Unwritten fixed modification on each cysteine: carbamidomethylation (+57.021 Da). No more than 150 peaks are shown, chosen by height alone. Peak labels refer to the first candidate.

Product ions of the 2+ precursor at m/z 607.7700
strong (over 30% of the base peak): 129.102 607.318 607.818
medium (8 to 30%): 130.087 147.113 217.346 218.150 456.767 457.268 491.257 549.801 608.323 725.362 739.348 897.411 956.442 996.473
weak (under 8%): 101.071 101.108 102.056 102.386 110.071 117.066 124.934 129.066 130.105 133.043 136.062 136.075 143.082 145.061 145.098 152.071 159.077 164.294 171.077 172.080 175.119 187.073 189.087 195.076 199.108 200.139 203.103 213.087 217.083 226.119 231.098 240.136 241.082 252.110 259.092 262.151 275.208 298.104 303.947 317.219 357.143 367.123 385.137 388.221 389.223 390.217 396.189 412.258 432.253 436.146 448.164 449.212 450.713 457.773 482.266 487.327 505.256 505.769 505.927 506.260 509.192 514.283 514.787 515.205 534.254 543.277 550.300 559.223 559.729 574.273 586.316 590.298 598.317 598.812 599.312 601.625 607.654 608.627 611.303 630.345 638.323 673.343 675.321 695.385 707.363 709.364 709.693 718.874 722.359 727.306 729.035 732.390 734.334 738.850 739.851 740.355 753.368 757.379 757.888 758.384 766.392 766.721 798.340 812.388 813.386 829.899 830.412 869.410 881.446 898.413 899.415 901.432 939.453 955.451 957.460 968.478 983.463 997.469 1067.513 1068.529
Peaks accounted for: 175.119 = y1 +R, 262.151 = y2 +S, 491.257 = y4 +TQ, 638.323 = y5 +F, 725.362 = y6 +S, 812.388 = y7 +S, 956.442 = y9 +GS, 259.092 = b2 +EE, 241.082 = b2-H2O, 298.104 = b3-H2O, 385.137 = b4-H2O, 102.056 = a1, 231.098 = a2, 101.071 = imm Q, 813.386 = y7 13C
Best candidate: EEGSSSFTQSR (secure, 99%)
Modifications: none; Chemical formula: C48H75N15O22; Calculated mass: 1213.5211 Da; Matched intensity: 12%; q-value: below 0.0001; Protein's organism: Mus musculus; Neutral mass: 1213.525 Da

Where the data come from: Species of origin: Mus musculus. MTBE/MeOH/NH4Cl extraction; protein pellet lysed in urea, reduced, alkylated, trypsin digested, C18 desalted; nanoLC Q Exactive HF-X, DDA, positive mode. Experimental condition: genotype: wild type; health: healthy. Peptides were produced with trypsin as the protease. Mass spectrometer Q Exactive HF-X, fragmentation HCD.